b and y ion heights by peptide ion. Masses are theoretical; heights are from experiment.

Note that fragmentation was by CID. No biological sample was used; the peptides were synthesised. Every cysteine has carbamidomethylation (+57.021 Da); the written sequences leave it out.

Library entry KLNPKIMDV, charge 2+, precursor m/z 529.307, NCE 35
233.113 19 y2
242.186 11 b2
347.734 3 b6^2
356.229 18 b3
364.154 14 y3
413.254 26 b7^2
453.282 6 b4
465.260 2 y8^2
470.768 100 b8^2
477.238 4 y4
581.377 14 b5
605.333 6 y5
694.461 18 b6
702.385 46 y6
816.428 40 y7
825.502 25 b7
929.512 36 y8
940.528 7 b8

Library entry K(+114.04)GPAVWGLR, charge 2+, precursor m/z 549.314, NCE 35
175.119 10 y1
284.166 2 b5^2
288.203 5 y2
300.167 23 b2
315.690 2 y5^2
345.224 21 y3
351.208 1 y6^2
377.206 2 b6^2
397.219 3 b3
399.735 5 y7^2
428.245 4 y8^2
462.259 3 b8^2
468.257 13 b4
531.304 100 y4
567.325 27 b5
630.372 23 y5
701.409 6 y6
753.404 13 b6
798.462 74 y7
810.426 3 b7
855.484 18 y8
923.510 8 b8

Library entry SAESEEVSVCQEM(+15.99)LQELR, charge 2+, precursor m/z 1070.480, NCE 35
417.246 13 y3
545.304 17 y4
611.781 4 y9^2
633.236 8 b6
658.388 13 y5
661.316 2 y10^2
704.832 3 y11^2
732.305 23 b7
805.424 14 y6
818.887 3 y13^2
819.337 16 b8
883.408 9 y14^2
918.405 11 b9
926.924 8 y15^2
934.466 18 y7
991.446 3 y16^2
1026.964 10 y17^2
1062.525 90 y8
1206.494 10 b11
1222.555 100 y9
1321.624 21 y10
1335.537 8 b12
1408.656 70 y11
1482.572 5 b13
1507.724 16 y12
1595.656 7 b14
1636.767 4 y13
1723.715 11 b15
1852.758 4 b16
1965.842 6 b17

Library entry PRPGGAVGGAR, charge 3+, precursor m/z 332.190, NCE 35
175.119 2 y1
180.603 6 y4^2
230.137 22 y5^2
246.156 3 y2
254.161 10 b2
268.651 20 b6^2
303.178 15 y3
318.185 83 b7^2
322.677 9 y8^2
346.696 14 b8^2
351.214 3 b3
360.199 100 y4
371.204 13 y9^2
375.206 1 b9^2
449.254 3 y10^2
459.267 7 y5
465.257 2 b5
536.294 47 b6
635.362 3 b7

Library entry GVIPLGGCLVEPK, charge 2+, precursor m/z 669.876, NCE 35
244.166 2 y2
270.181 3 b3
373.208 3 y3
535.289 100 y10^2
537.340 3 b6
591.831 10 y11^2
802.413 3 y7
859.434 5 y8
966.544 7 b10
1069.571 23 y10
1095.587 6 b11

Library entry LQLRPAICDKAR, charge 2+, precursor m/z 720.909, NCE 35
242.150 4 b2
246.156 2 y2
340.216 3 b6^2
355.234 2 b3
374.251 59 y3
381.700 2 y6^2
417.219 1 y7^2
465.745 3 y8^2
476.773 2 b8^2
489.278 3 y4
511.335 16 b4
543.795 3 y9^2
598.334 6 b10^2
600.338 4 y10^2
608.388 6 b5
633.853 6 b11^2
649.309 5 y5
664.367 4 y11^2
679.425 7 b6
762.393 3 y6
792.509 5 b7
833.430 2 y7
930.483 46 y8
952.540 5 b8
1067.567 100 b9
1195.662 3 b10
1266.699 12 b11

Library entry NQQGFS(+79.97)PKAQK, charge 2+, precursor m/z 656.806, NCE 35
243.109 15 b2
275.171 3 y2
286.182 1 y5^2
346.208 24 y3
369.681 9 y6^2
371.167 20 b3
428.189 15 b4
443.215 4 y7^2
484.205 3 b8^2
535.755 9 y9^2
571.356 80 y5
575.257 26 b5
583.753 14 b10^2
599.784 100 y10^2
738.355 36 y6
742.256 15 b6
885.423 8 y7
942.444 33 y8
967.403 16 b8
1038.440 6 b9
1070.503 6 y9
1166.499 23 b10